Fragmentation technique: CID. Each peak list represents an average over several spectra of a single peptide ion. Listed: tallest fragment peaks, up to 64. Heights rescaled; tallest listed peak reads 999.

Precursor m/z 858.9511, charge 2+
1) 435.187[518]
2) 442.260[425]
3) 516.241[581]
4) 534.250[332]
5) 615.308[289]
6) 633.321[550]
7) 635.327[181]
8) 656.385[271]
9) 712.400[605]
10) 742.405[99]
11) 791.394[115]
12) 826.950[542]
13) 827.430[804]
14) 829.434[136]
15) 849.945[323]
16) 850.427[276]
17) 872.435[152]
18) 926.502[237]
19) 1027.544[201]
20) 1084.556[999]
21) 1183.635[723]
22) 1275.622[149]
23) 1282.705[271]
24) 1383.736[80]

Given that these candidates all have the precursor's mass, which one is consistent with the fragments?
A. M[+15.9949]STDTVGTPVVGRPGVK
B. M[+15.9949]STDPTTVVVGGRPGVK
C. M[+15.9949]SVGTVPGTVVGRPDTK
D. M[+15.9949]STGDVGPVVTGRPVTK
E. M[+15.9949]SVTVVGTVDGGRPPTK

Option: E; peptide: M[+15.9949]SVTVVGTVDGGRPPTK. b and y ion matches: 0 for A, 0 for B, 1 for C, 0 for D and 14 for E.

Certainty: very strong, 99%
Ions assigned:
442.260: y(4)
712.400: y(7) +GGR
827.430: y(8) +D
926.502: y(9) +V
1027.544: y(10) +T
1084.556: y(11) +G
1183.635: y(12) +V
1282.705: y(13) +V
1383.736: y(14) +T
435.187: b(4)
534.250: b(5) +V
633.321: b(6) +V
791.394: b(8) +GT
1275.622: b(13)
516.241: b(5)-H2O
615.308: b(6)-H2O
872.435: b(9)-H2O
826.950: prec-CH4SO++
849.945: prec-H2O++
850.427: prec-NH3++